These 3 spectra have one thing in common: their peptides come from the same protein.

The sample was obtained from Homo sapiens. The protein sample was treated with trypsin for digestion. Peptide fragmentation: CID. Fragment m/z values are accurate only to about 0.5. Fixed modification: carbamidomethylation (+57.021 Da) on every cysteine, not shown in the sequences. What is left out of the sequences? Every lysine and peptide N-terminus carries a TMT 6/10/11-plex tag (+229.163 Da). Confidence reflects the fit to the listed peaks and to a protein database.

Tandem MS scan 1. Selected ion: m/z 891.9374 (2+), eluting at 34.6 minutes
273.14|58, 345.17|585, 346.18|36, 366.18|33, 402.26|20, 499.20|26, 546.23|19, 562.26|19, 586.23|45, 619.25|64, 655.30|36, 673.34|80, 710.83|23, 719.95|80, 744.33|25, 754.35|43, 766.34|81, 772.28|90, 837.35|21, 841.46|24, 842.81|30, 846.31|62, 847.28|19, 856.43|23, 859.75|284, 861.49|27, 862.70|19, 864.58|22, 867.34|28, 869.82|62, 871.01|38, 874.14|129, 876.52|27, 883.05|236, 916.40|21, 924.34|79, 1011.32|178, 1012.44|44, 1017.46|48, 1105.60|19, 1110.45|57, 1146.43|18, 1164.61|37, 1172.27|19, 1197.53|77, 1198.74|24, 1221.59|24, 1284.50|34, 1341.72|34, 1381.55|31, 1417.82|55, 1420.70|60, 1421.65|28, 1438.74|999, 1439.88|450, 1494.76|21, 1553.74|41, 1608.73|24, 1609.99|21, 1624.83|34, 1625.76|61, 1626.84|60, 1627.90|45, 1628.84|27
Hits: {"DPGSSVSGTFGCLGGR": "99%"}
Identified fragments:
1438.74,y15
345.17,b1
1439.88,y15 M+1
883.05,precursor-H2O²⁺
1011.32,y10
772.28,b6
766.34,y7
719.95,y15²⁺
673.34,b5
924.34,y9
1197.53,y12
619.25,y6
1420.70,y15-H2O
1110.45,y11
1017.46,b9
586.23,b4
1012.44,y10 M+1
754.35,b6-H2O
1164.61,b10
655.30,b5-H2O
1341.72,y14
1284.50,y13
1381.55,b12
867.34,y8
499.20,b3
744.33,a6
841.46,b7-H2O
1608.73,b15
1221.59,b11
916.40,b8
1494.76,b13
402.26,y4
562.26,y5
1146.43,b10-H2O

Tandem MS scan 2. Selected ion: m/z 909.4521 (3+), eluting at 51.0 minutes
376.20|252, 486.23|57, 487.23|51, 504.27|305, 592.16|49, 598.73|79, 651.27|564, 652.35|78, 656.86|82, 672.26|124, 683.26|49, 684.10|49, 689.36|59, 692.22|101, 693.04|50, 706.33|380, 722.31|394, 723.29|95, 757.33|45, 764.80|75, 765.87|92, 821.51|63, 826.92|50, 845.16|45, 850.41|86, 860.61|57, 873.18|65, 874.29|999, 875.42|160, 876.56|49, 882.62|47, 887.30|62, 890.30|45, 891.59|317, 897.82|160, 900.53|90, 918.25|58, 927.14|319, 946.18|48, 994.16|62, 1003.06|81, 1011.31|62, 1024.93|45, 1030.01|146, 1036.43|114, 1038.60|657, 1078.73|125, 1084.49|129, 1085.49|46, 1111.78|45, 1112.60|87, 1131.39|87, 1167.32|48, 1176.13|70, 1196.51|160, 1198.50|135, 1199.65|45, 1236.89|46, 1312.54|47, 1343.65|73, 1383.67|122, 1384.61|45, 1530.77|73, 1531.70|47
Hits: {"TCTNPAPLNGGAFCEGQAFQK": "99%"}
Identified fragments:
874.29,b6
1038.60,b18²⁺
651.27,y3
722.31,y4
706.33,b4
927.14,y15²⁺
504.27,y2
376.20,y1
875.42,b6 M+1
1196.51,y8
1198.50,b9 or y20²⁺
1084.49,b8
672.26,y9²⁺
1383.67,b12
1036.43,y7
692.22,b12²⁺
723.29,y4 M+1
765.87,b13²⁺
850.41,y5
656.86,b11²⁺
1003.06,b17²⁺
598.73,y8²⁺
652.35,y3 M+1
764.80,y12²⁺
1530.77,b13
1343.65,y9
1176.13,b20²⁺
683.26,b12-H2O²⁺
592.16,b3
1531.70,b13 M+1
1312.54,b11
1085.49,b8 M+1
1384.61,b12 M+1

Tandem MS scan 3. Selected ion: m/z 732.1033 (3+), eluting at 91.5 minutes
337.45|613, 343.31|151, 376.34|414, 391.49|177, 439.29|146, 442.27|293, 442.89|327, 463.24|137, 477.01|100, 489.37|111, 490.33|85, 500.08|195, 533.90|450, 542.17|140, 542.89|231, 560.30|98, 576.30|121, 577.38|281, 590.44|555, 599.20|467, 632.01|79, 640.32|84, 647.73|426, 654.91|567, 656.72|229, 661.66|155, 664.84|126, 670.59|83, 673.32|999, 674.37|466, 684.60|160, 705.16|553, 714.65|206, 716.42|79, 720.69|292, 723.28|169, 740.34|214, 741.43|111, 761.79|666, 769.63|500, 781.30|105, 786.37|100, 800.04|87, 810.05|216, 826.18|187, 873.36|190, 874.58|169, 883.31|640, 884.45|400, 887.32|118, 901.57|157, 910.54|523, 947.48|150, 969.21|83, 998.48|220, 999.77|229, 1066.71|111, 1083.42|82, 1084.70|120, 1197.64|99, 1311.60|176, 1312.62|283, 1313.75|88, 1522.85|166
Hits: {"IPMTNSPLLDPLPSLK": "99%"}
Identified fragments:
673.32,y4
761.79,y12²⁺ or b12²⁺
883.31,y6
337.45,y4²⁺
705.16,y11²⁺ or b11²⁺
599.20,b9²⁺
674.37,y4 M+1
376.34,y1
884.45,y6 M+1
442.27,y6²⁺
656.72,b10²⁺
998.48,y7
810.05,b13²⁺
873.36,b6
1311.60,b10
1522.85,y12
661.66,y10²⁺
343.31,b1
542.17,b8²⁺
576.30,y3
489.37,y2
786.37,y5 or b5
1083.42,b8

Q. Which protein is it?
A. Netrin receptor UNC5B (UNC5B, Q8IZJ1).

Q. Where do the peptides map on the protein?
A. TCTNPAPLNGGAFCEGQAFQK (272-292), IPMTNSPLLDPLPSLK (466-481), DPGSSVSGTFGCLGGR (540-555).

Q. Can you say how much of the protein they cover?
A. The sequence coverage is 53 of 945 residues, equal to 6%.